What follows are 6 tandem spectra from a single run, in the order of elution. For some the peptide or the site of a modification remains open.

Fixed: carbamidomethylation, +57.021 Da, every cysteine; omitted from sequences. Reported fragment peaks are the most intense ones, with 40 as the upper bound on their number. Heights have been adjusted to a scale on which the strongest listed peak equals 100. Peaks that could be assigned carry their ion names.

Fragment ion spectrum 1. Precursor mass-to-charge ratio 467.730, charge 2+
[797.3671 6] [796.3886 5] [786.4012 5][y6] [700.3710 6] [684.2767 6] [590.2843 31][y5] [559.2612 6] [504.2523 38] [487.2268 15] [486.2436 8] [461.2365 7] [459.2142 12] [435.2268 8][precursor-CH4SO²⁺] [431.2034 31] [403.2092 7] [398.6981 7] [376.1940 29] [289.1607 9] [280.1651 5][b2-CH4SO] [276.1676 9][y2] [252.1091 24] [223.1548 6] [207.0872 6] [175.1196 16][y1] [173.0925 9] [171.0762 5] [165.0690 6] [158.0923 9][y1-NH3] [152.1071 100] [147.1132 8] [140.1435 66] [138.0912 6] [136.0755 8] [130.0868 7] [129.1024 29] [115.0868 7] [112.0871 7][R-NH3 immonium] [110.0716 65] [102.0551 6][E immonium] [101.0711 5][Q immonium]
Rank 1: M[+15.9949]K[+68.0262]GQETR isolated at M+1
Probability correct: 40%
Lower-ranked matches: something else - 60%
Precursor neutral mass: 933.445 Da (M+1 peak)

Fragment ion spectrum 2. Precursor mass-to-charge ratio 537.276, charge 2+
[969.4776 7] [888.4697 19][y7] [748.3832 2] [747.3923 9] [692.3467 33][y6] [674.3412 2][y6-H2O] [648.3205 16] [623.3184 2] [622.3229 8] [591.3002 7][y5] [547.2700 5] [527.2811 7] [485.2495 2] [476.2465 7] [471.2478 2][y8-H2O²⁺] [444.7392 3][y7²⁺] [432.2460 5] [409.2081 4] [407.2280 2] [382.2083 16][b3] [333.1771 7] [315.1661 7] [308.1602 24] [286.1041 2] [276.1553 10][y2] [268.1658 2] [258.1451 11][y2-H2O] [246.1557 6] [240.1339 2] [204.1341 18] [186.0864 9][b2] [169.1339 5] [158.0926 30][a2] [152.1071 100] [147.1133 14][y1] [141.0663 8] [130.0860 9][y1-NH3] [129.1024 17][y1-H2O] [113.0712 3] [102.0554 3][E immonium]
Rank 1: NAK[+68.0262]TDSIEK
Probability correct: 90%
Mods: crotonylation on K3; Precursor neutral mass: 1072.537 Da

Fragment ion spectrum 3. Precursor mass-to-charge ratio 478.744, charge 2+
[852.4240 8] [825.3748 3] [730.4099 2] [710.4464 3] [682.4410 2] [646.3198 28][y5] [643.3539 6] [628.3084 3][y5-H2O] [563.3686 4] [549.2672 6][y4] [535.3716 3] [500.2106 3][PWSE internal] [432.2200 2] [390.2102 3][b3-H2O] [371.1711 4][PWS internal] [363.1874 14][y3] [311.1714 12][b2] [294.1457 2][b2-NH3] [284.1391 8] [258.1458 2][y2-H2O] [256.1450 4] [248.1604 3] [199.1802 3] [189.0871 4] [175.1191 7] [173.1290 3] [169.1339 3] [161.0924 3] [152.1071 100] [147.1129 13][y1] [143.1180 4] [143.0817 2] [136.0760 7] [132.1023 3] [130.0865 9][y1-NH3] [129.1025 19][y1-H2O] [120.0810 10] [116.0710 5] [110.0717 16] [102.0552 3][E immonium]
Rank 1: NK[+68.0262]PWSEK
Probability correct: 90%
Mods: crotonylation on K2; Precursor neutral mass: 955.473 Da

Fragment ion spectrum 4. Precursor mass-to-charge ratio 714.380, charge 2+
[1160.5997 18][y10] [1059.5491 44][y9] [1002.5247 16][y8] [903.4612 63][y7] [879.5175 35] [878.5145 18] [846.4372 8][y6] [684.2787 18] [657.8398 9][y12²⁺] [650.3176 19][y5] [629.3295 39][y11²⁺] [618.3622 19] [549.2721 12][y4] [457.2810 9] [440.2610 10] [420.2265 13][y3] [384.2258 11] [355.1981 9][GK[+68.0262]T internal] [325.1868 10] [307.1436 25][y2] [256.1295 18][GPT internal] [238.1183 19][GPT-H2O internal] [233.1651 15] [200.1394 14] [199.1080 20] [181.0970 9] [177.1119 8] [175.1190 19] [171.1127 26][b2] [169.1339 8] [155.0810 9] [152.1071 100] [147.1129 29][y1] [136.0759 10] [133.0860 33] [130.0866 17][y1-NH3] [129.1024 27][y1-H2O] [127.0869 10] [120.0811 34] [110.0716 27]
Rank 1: LGPTGVGK[+68.0262]TELCK
Probability correct: 90%
Mods: crotonylation on K8; Precursor neutral mass: 1426.745 Da

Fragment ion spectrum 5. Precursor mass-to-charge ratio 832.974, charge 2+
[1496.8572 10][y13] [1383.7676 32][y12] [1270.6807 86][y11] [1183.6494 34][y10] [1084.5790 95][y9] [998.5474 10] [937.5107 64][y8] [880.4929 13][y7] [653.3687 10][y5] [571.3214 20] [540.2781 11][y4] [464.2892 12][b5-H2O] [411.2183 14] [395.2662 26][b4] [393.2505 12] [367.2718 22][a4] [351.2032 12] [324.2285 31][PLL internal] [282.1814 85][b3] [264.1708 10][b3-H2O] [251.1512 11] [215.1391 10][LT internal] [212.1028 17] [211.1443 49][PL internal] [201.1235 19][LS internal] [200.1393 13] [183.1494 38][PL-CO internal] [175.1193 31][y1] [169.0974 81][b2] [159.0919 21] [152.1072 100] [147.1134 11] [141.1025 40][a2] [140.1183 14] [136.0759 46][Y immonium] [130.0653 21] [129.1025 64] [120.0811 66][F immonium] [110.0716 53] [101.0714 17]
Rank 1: APLLSVFGGK[+42.0106]LTTYR
Probability correct: 90%
Mods: acetylation on K10; Precursor neutral mass: 1663.933 Da

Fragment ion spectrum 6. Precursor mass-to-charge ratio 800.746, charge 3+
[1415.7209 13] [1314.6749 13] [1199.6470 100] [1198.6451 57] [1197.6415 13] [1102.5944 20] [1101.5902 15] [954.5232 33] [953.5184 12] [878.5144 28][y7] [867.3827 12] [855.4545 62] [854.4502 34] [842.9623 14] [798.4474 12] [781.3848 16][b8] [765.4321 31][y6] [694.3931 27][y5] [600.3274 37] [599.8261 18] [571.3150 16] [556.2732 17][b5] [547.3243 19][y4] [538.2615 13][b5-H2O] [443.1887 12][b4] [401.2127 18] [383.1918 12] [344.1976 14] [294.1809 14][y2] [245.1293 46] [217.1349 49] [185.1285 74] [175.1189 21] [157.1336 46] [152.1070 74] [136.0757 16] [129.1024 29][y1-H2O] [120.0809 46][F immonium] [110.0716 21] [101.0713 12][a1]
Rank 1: QANELPGAPSQEEAVIAFGK[+68.0262]FK isolated at M+1
Probability correct: 40%
Lower-ranked matches: something else - 60%
Precursor neutral mass: 2399.216 Da (M+1 peak)

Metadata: The sample was prepared from Escherichia coli. The digestion used trypsin. Fragment spectra were generated by HCD and measured on Q Exactive.